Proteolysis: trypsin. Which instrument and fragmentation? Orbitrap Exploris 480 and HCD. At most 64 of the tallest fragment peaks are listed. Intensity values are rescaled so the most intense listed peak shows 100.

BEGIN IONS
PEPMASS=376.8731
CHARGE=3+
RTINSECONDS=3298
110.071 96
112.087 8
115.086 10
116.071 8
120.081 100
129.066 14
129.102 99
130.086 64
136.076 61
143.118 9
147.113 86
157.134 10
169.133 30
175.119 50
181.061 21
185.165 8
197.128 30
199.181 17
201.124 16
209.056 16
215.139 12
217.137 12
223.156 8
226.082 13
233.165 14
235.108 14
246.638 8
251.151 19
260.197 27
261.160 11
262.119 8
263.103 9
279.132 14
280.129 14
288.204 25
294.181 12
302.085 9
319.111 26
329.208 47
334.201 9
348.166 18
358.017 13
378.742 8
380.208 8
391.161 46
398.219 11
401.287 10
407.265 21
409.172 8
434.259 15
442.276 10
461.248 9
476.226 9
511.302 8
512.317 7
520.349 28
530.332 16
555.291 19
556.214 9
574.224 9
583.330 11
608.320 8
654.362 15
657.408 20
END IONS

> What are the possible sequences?
ENEVHLFLK
Probability: 99%

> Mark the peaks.
Imm-F 120.081 | y1-H2O 129.102 | Imm-H 110.071 | y1 147.113 | y1-NH3 130.086 | y5²⁺ 329.208 | y4 520.349 | y2 260.197 | y3 407.265 | y5 657.408 | y7-H2O²⁺ 434.259 | b2-H2O 226.082 | int HLF 398.219 | y6²⁺ 378.742 | int HLFL 511.302

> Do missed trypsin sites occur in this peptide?
Missed cleavages: none.

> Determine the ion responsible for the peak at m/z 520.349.
It is y4 at m/z 520.349: the last 4 residues (LFLK), charge 1+.

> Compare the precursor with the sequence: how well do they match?
m/z (calc) = 376.8731; error = 0.0 ppm.